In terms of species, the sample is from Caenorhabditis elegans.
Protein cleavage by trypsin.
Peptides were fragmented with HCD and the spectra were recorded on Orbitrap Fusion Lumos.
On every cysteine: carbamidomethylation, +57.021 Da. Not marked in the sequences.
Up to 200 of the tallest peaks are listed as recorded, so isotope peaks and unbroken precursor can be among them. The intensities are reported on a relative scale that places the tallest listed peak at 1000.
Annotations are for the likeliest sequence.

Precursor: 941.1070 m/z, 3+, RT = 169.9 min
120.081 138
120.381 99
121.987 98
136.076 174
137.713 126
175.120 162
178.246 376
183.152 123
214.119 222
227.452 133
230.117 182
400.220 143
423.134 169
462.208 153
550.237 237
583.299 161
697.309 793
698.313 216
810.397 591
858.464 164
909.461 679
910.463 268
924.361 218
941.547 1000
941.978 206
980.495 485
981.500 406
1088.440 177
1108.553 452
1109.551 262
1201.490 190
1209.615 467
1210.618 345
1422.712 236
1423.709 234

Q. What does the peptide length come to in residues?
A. Length: 23 residues.

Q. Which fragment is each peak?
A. 175.120 [y1 +R]; 550.237 [y4 +CNT]; 697.309 [y5 +F]; 810.397 [y6 +I]; 909.461 [y7 +V]; 980.495 [y8 +A]; 1108.553 [y9 +Q]; 1209.615 [y10 +T]; 1422.712 [y12 +NV]; 423.134 [b3 +FDC]; 924.361 [b7]; 1201.490 [b9 +YN]; 214.119 [internal NV]; 400.220 [internal VTQA]; 120.081 [Imm-F]; 136.076 [Imm-Y]; 698.313 [y5 isotope]; 910.463 [y7 isotope]; 981.500 [y8 isotope]; 1109.551 [y9 isotope]; 1210.618 [y10 isotope]; 1423.709 [y12 isotope]

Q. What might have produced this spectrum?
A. FDCLCDLYNVVNVTQAVIFCNTR - 99%

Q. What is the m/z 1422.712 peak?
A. mz=1422.712; ion=y12; description=the last 12 residues (NVTQAVIFCNTR), charge 1+

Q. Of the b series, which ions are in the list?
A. b3, b7 and b9.

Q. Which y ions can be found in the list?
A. y1, y4, y5, y6, y7, y8, y9, y10 and y12.